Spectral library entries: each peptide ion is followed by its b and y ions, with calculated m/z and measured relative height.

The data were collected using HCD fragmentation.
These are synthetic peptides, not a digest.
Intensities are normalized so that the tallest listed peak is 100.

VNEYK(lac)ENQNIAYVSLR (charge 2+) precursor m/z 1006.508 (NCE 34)
175.119	98	y1
214.119	52	b2
288.203	20	y2
343.161	53	b3
375.235	69	y3
474.303	27	y4
637.367	33	y5
708.404	53	y6
935.531	26	y8
1177.632	70	y10
1306.675	100	y11
1506.791	54	y12

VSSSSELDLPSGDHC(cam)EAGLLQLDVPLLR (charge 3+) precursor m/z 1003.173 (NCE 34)
175.119	21	y1
187.108	18	b2
274.140	2	b3
288.203	4	y2
401.287	2	y3
413.263	1	y7++
448.204	1	b5
498.340	65	y4
577.246	2	b6
597.408	100	y5
690.330	4	b7
712.435	37	y6
805.357	8	b8
825.519	38	y7
867.472	14	y15++
918.441	3	b9
953.496	3	y17++
953.578	46	y8
997.012	9	y18++
1045.539	88	y19++
1066.662	40	y9
1102.081	32	y20++
1159.594	19	y21++
1179.746	8	y10
1216.136	14	y22++
1236.767	30	y11
1280.657	3	y23++
1307.805	25	y12
1324.173	6	y24++
1367.689	4	y25++
1411.205	6	y26++
1436.847	15	y13
1454.721	3	y27++
1596.878	21	y14
1733.937	5	y15

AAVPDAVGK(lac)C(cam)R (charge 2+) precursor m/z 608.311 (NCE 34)
143.081	100	b2
175.119	96	y1
242.150	56	b3
339.203	2	b4
454.230	4	b5
525.267	14	b6
537.274	45	y9++
592.287	30	y4
1073.541	67	y9

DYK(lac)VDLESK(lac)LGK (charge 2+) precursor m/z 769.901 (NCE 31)
147.113	14	y1
204.134	23	y2
279.098	5	b2
317.218	13	y3
367.208	2	y6++
479.214	100	b3
517.334	12	y4
578.282	7	b4
668.338	5	b10++
733.409	15	y6
846.493	12	y7
961.520	57	y8
1060.589	69	y9
1260.705	7	y10
1392.689	2	b11

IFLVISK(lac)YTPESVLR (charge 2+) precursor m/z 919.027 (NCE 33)
175.119	17	y1
261.160	89	b2
288.203	4	y2
374.244	61	b3
387.271	2	y3
473.312	22	b4
474.303	14	y4
586.396	2	b5
700.399	43	y6
801.446	32	y7
964.510	63	y8
1164.626	26	y9
1251.658	100	y10
1364.742	81	y11
1463.810	24	y12
1576.895	7	y13
1723.963	2	y14